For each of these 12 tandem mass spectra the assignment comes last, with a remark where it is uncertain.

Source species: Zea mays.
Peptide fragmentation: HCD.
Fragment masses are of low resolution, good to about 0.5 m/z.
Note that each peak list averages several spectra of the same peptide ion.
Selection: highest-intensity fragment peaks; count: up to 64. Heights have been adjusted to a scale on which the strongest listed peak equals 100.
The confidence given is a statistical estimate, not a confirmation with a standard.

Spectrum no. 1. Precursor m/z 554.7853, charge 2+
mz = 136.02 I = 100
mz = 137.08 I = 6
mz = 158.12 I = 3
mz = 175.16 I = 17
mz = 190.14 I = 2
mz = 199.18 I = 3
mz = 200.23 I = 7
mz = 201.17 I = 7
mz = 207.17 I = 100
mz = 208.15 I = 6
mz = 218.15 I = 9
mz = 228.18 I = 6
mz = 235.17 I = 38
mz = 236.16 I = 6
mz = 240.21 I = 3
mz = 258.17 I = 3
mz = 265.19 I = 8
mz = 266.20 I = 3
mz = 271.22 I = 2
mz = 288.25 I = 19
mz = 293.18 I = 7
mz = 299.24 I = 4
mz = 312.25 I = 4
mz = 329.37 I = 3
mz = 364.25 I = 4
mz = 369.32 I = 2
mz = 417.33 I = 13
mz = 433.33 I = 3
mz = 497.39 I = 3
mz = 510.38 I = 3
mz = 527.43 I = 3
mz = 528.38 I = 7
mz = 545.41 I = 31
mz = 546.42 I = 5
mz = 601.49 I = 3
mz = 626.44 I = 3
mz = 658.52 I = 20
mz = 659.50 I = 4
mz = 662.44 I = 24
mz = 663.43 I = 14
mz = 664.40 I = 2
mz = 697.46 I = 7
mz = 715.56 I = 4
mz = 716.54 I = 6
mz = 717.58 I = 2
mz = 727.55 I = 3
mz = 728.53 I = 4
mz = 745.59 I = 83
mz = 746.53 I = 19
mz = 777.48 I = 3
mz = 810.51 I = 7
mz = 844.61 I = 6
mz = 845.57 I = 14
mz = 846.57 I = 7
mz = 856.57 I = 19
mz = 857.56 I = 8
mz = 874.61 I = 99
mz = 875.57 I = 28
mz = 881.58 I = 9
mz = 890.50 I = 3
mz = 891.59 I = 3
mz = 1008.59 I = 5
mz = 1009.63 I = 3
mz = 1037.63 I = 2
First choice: AYESLQELR (confidence 99%)
PTMs: none; Bonds covered: 8 of 8
Peak identities: {"imm Y": 136.02, "y1-NH3": 158.12, "y1": 175.16, "a2": 207.17, "b2-NH3": 218.15, "b2": 235.17, "y2-NH3": 271.22, "y2": 288.25, "b3": 364.25, "y3": 417.33, "b4-H2O": 433.33, "y4-H2O": 527.43, "y4-NH3": 528.38, "y4": 545.41, "y5": 658.52, "y5 isotope": 659.50, "y6-H2O": 727.55, "y6-NH3": 728.53, "y6": 745.59, "y6 isotope": 746.53, "y7-H2O": 856.57, "y7": 874.61, "y7 isotope": 875.57, "y8": 1037.63}

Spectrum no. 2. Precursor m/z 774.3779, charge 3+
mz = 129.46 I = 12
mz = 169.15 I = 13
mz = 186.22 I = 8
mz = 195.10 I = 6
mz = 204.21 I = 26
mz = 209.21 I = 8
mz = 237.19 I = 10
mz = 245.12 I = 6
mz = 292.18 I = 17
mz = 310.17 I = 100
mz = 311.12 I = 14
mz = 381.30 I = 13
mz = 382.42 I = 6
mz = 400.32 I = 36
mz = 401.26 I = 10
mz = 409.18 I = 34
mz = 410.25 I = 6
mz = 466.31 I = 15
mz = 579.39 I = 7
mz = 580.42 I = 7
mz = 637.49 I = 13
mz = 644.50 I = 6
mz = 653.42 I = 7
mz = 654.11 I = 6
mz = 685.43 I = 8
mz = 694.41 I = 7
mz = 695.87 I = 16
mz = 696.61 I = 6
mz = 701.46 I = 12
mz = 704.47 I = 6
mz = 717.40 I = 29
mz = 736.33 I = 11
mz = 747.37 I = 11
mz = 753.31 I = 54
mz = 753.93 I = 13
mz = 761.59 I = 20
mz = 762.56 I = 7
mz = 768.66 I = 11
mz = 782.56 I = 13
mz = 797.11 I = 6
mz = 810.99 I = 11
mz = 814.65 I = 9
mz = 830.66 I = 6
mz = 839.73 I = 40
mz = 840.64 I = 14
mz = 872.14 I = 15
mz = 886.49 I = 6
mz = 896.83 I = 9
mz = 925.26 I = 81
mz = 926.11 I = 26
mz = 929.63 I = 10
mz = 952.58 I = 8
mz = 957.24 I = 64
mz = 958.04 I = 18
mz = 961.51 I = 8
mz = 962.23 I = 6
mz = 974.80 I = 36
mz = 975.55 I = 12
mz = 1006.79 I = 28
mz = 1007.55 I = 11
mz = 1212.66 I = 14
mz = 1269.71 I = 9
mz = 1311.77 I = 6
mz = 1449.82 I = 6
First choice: DGHVGIDEEARDINVGPM[Oxidation]PVGK (confidence 99%)
PTMs: oxidation on M18; Bonds covered: 14 of 21
Peak identities: {"y2-H2O": 186.22, "y2": 204.21, "b3-H2O": 292.18, "b3": 310.17, "y4": 400.32, "y4 isotope": 401.26, "b4": 409.18, "b4 isotope": 410.25, "b5": 466.31, "b6": 579.39, "y6": 644.50, "y13(2+)": 685.43, "b7": 694.41, "y7": 701.46, "b13(2+)": 704.47, "y20(3+)": 717.40, "y21(3+)": 736.33, "b14(2+)": 761.59, "prec-H2O(3+)": 768.66, "y8-H2O": 782.56, "b15(2+)": 810.99, "y15(2+)": 814.65, "b16-H2O(2+)": 830.66, "b16(2+)": 839.73, "y16(2+)": 872.14, "y18(2+)": 957.24, "b18(2+)": 961.51, "y19(2+)": 1006.79}

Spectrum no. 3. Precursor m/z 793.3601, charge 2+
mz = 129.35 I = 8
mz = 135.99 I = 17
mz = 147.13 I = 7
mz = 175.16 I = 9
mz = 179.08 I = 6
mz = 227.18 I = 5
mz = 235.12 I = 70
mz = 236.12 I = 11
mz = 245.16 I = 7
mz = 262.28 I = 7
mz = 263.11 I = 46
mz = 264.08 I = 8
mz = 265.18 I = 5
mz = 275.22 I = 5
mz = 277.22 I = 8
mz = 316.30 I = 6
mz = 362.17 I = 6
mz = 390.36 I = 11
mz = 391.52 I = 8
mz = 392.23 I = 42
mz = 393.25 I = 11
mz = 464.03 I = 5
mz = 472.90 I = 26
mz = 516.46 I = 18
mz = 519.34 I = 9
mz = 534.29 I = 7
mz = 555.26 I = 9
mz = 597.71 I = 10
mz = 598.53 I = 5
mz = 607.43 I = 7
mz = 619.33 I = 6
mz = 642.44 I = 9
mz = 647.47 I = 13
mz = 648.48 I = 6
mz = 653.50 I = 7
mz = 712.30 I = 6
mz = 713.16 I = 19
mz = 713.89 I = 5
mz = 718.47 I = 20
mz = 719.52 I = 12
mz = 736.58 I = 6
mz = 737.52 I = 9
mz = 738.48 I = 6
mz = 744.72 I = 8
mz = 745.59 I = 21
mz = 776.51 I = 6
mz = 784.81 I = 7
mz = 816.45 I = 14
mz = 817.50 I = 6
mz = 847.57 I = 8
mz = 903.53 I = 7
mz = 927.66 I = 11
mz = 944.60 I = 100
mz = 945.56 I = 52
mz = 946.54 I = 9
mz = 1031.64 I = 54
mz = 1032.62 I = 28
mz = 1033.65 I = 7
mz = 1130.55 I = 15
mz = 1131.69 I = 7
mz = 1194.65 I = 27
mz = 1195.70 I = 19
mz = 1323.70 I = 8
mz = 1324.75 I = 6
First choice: DFEYSPEAQESRK (confidence 99%)
PTMs: none; Bonds covered: 10 of 12
Peak identities: {"y1": 147.13, "a2": 235.12, "b2-H2O": 245.16, "b2": 263.11, "y3": 390.36, "b3": 392.23, "b3 isotope": 393.25, "y8(2+)": 472.90, "y9(2+)": 516.46, "y4": 519.34, "b4": 555.26, "b5": 642.44, "y5": 647.47, "y5 isotope": 648.48, "y11-H2O(2+)": 653.50, "y6": 718.47, "y7": 847.57, "y8": 944.60, "y8 isotope": 945.56, "y9": 1031.64, "y9 isotope": 1032.62, "y10": 1194.65, "y10 isotope": 1195.70, "y11": 1323.70, "y11 isotope": 1324.75}

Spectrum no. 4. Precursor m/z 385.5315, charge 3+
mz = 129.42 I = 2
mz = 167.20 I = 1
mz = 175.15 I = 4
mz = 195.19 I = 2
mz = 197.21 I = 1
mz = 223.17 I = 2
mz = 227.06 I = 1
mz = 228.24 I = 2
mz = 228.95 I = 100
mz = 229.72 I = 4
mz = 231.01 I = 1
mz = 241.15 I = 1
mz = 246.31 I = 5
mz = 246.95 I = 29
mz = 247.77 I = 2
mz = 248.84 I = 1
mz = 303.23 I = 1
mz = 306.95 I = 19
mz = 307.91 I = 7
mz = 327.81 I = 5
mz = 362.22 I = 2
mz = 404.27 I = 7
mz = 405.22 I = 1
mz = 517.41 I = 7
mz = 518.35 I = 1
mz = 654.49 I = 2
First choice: EEEIHITQR (confidence 90%)
PTMs: none; Bonds covered: 4 of 8
Peak identities: {"y1": 175.15, "y5(2+)": 327.81, "y3": 404.27, "y3 isotope": 405.22, "y4": 517.41, "y4 isotope": 518.35, "y5": 654.49}

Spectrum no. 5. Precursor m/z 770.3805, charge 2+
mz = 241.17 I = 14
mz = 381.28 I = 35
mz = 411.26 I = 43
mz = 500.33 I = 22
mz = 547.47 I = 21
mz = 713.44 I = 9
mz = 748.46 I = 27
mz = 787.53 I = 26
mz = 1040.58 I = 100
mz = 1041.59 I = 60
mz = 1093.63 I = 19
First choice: DVTLATGETAAEYAK (confidence 60%)
Peak identities: {"y3": 381.28, "b4-H2O": 411.26, "b5": 500.33, "y11-H2O(2+)": 547.47, "b8": 787.53, "y10": 1040.58, "y10 isotope": 1041.59, "y11-H2O": 1093.63}

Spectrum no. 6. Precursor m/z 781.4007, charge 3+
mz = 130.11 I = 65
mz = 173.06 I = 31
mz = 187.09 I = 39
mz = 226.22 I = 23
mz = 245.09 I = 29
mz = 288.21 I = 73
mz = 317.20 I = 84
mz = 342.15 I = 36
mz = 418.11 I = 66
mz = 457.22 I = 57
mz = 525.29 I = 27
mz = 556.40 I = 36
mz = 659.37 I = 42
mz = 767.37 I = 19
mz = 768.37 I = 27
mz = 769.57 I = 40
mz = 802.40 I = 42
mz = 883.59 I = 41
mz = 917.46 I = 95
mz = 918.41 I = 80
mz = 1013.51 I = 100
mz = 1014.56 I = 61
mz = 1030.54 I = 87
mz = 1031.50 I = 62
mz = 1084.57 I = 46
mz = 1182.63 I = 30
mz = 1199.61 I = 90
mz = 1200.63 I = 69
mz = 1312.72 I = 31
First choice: AQAWTDEDLLDALNQLEVGLK (confidence 90%)
PTMs: none; Bonds covered: 7 of 20
Peak identities: {"y3": 317.20, "b4": 457.22, "y7-H2O": 768.37, "b7": 802.40, "b8": 917.46, "y9 or b18(2+)": 1013.51, "b9": 1030.54, "b9 isotope": 1031.50, "y10": 1084.57, "y11": 1199.61, "y11 isotope": 1200.63, "y12": 1312.72}

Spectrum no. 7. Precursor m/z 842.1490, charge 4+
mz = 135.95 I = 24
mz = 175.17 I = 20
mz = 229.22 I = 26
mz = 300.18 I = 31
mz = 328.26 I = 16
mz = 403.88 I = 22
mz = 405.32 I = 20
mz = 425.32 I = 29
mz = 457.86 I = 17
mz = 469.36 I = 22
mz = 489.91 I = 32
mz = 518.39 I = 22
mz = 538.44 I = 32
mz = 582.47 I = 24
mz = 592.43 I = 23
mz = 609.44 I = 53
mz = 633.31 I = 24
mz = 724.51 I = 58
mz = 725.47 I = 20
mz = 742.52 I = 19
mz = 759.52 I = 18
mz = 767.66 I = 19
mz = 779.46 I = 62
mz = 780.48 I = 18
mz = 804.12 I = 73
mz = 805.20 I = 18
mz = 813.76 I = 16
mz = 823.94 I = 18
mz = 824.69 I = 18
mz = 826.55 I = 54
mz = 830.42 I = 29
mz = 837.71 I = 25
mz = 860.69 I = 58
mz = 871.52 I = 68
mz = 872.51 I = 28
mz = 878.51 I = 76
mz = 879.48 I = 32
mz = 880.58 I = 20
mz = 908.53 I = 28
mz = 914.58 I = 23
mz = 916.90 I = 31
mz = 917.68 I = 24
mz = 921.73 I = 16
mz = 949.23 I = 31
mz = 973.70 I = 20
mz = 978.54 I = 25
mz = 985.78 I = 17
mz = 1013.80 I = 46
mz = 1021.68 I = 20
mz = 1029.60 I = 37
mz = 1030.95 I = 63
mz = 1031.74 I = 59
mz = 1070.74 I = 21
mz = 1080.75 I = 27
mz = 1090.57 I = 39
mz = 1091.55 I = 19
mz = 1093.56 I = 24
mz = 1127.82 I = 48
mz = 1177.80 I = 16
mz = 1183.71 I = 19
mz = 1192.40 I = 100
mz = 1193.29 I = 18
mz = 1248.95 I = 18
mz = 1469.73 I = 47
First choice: DRYNTEVPDSYEHLLLDVLDGDSHLFM[Oxidation]R (confidence 99%)
PTMs: oxidation on M27; Bonds covered: 19 of 27
Peak identities: {"imm Y": 135.95, "y1": 175.17, "y6(2+)": 403.88, "y3": 469.36, "y8(2+)": 489.91, "y4": 582.47, "b5-NH3 or y16(3+)": 633.31, "y19(3+)": 759.52, "y13(2+)": 767.66, "b6": 779.46, "b6 isotope": 780.48, "b13(2+)": 804.12, "y14(2+)": 823.94, "y21(3+)": 830.42, "prec-H2O(4+)": 837.71, "b14(2+)": 860.69, "b7": 878.51, "b7 isotope": 879.48, "b15(2+)": 916.90, "y7": 921.73, "y16(2+)": 949.23, "b16(2+)": 973.70, "y8": 978.54, "y17(2+)": 1013.80, "b17(2+)": 1030.95, "b18(2+)": 1080.75, "b9": 1090.57, "b9 isotope": 1091.55, "y9": 1093.56, "b10": 1177.80, "b12": 1469.73}

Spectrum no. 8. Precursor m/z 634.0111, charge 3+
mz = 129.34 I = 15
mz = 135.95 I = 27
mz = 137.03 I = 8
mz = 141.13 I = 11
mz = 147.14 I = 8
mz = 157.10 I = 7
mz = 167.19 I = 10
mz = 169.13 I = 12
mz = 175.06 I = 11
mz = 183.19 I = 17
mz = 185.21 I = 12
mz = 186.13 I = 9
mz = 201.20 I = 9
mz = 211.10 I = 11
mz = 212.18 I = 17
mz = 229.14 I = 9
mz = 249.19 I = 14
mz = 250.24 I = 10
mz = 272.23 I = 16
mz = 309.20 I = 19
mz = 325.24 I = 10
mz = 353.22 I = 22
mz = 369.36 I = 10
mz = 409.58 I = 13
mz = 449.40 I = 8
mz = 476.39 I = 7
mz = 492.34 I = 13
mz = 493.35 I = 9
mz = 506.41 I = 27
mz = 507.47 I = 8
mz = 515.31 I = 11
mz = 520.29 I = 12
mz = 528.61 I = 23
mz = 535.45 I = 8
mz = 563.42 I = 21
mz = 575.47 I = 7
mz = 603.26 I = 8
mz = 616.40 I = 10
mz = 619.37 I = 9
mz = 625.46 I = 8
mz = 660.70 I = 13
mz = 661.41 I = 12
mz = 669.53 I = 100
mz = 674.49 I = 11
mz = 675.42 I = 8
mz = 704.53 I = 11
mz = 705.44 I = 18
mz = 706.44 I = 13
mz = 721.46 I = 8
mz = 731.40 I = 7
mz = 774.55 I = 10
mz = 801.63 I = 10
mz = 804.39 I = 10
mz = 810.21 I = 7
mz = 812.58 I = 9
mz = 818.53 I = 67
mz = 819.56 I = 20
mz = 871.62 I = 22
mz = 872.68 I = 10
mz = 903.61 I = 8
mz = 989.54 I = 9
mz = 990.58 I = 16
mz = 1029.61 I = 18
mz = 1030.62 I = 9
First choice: APLAPIPPNPNPSQPHPR (confidence 99%)
PTMs: none; Bonds covered: 9 of 17
Peak identities: {"a2": 141.13, "y1-H2O": 157.10, "b2": 169.13, "y2": 272.23, "b4": 353.22, "y4": 506.41, "y4 isotope": 507.47, "y9(2+)": 515.31, "a6": 535.45, "b6": 563.42, "y5-H2O": 616.40, "y12(2+)": 669.53, "y6": 721.46, "y14(2+)": 774.55, "y15(2+)": 810.21, "y7": 818.53, "y7 isotope": 819.56, "b9": 871.62, "b9 isotope": 872.68, "y9": 1029.61, "y9 isotope": 1030.62}

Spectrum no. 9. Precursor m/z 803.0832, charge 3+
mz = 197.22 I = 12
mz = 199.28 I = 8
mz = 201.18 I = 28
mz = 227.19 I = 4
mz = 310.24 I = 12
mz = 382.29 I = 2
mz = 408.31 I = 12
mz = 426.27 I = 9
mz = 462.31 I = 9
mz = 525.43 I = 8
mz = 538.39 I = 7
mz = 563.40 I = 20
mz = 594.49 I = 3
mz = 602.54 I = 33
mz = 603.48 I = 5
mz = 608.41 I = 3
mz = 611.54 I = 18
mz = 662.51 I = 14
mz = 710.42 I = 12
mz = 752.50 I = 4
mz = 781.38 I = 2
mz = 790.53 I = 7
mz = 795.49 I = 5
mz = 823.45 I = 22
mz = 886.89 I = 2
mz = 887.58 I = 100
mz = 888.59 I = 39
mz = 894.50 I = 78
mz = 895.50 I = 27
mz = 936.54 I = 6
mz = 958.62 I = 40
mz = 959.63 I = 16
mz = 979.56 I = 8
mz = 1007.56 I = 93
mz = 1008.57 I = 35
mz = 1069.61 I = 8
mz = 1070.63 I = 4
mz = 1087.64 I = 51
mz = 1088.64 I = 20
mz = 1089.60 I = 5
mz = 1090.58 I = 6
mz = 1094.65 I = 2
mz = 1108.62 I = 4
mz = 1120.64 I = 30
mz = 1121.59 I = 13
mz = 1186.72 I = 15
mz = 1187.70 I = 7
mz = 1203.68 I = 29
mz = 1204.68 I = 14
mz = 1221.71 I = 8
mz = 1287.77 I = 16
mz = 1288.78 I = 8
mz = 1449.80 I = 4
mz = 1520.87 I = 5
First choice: AAEEHGDLALITVEAPQVTVSEK (confidence 99%)
PTMs: none; Bonds covered: 15 of 22
Peak identities: {"b4(2+)": 201.18, "y4": 462.31, "b5": 538.39, "y5": 563.40, "b12-H2O(2+)": 602.54, "b12(2+)": 611.54, "y6": 662.51, "b7": 710.42, "y7": 790.53, "a8": 795.49, "b8": 823.45, "y8": 887.58, "y8 isotope": 888.59, "b9": 894.50, "b9 isotope": 895.50, "y9": 958.62, "y9 isotope": 959.63, "a10": 979.56, "b10": 1007.56, "b10 isotope": 1008.57, "y10-H2O": 1069.61, "y10": 1087.64, "y10 isotope": 1088.64, "b11": 1120.64, "b11 isotope": 1121.59, "y11": 1186.72, "y11 isotope": 1187.70, "b12-H2O": 1203.68, "b12-H2O isotope": 1204.68, "b12": 1221.71, "y12": 1287.77, "y12 isotope": 1288.78, "b14": 1449.80, "b15": 1520.87}

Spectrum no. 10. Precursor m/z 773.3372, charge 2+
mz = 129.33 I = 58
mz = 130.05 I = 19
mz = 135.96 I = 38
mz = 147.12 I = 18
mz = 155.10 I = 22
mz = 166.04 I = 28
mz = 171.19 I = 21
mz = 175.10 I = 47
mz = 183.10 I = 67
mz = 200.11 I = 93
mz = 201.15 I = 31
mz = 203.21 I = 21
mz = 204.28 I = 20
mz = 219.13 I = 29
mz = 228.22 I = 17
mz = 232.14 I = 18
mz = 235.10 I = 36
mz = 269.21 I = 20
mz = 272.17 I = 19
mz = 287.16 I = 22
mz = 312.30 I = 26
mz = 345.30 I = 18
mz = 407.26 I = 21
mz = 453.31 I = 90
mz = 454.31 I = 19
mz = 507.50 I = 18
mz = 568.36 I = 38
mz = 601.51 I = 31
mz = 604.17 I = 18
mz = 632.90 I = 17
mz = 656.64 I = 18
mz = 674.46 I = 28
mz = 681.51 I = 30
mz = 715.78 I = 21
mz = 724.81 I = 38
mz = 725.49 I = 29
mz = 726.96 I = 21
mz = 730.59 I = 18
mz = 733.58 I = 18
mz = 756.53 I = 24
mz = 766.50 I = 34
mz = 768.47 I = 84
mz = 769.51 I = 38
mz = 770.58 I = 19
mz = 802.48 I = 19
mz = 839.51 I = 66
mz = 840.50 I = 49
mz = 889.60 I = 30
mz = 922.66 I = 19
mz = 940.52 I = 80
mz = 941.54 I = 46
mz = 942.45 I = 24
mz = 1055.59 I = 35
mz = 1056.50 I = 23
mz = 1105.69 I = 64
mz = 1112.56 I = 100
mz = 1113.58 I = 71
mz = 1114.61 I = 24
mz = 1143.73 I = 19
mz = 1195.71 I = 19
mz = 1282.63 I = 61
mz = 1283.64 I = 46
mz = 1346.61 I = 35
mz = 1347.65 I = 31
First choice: AQSM[Oxidation]GDTASLDFMR (confidence 99%)
PTMs: oxidation on M4; Bonds covered: 11 of 13
Peak identities: {"y1": 175.10, "b2-NH3": 183.10, "b2": 200.11, "b3-H2O": 269.21, "b3": 287.16, "y3": 453.31, "y3 isotope": 454.31, "y4": 568.36, "y5": 681.51, "y6": 768.47, "y6 isotope": 769.51, "y7": 839.51, "y8": 940.52, "y8 isotope": 941.54, "y9": 1055.59, "y9 isotope": 1056.50, "y10": 1112.56, "y10 isotope": 1113.58, "y12": 1346.61, "y12 isotope": 1347.65}

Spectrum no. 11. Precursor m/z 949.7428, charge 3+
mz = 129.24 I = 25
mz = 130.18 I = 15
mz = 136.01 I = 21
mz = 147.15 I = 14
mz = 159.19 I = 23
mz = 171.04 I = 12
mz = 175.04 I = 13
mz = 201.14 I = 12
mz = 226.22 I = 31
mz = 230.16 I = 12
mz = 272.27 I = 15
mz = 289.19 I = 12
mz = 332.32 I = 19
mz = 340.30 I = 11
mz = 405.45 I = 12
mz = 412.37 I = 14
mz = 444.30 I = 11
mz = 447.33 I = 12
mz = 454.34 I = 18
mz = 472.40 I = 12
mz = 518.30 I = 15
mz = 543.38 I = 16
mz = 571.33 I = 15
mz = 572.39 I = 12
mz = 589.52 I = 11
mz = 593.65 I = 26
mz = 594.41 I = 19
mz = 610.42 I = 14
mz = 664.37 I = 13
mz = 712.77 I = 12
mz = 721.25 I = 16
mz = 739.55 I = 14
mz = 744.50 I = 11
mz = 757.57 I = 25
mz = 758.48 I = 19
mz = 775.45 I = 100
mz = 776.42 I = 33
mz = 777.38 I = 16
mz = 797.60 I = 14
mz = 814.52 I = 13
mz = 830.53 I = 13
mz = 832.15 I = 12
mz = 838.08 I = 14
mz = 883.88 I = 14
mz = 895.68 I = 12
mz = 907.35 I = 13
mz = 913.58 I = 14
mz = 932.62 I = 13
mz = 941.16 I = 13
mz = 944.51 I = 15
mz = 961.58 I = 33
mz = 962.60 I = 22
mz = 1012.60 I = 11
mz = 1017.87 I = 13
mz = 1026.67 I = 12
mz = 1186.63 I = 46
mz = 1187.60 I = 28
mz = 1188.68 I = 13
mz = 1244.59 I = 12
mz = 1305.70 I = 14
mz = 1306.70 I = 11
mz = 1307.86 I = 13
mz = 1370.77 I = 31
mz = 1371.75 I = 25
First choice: EEVGGVWGPDYC[Carbamidomethyl]QPSPQWPC[Carbamidomethyl]ADGQK (confidence 99%)
PTMs: carbamidomethylation on C12 and carbamidomethylation on C20; Bonds covered: 12 of 24
Peak identities: {"y1-H2O": 129.24, "y1": 147.15, "imm W": 159.19, "y3": 332.32, "b3-H2O": 340.30, "a5": 444.30, "y4": 447.33, "b5-H2O": 454.34, "b5": 472.40, "y5": 518.30, "a6": 543.38, "b6": 571.33, "b13(2+)": 739.55, "y7": 775.45, "y7 isotope": 776.42, "b8": 814.52, "y8": 961.58, "y8 isotope": 962.60, "y17(2+)": 1017.87, "b10": 1026.67, "y10": 1186.63, "y10 isotope": 1187.60, "y12": 1370.77, "y12 isotope": 1371.75}

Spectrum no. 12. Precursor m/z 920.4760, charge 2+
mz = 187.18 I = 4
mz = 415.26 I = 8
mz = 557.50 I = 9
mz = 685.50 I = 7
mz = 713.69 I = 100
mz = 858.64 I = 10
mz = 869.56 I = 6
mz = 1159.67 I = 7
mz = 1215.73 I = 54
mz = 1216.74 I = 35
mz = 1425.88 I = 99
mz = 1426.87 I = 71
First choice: DEGIPLGGEDTAQVLLGR (confidence 60%)
Peak identities: {"b4": 415.26, "y5": 557.50, "y6": 685.50, "y14(2+)": 713.69, "y12": 1215.73, "y12 isotope": 1216.74, "y14": 1425.88, "y14 isotope": 1426.87}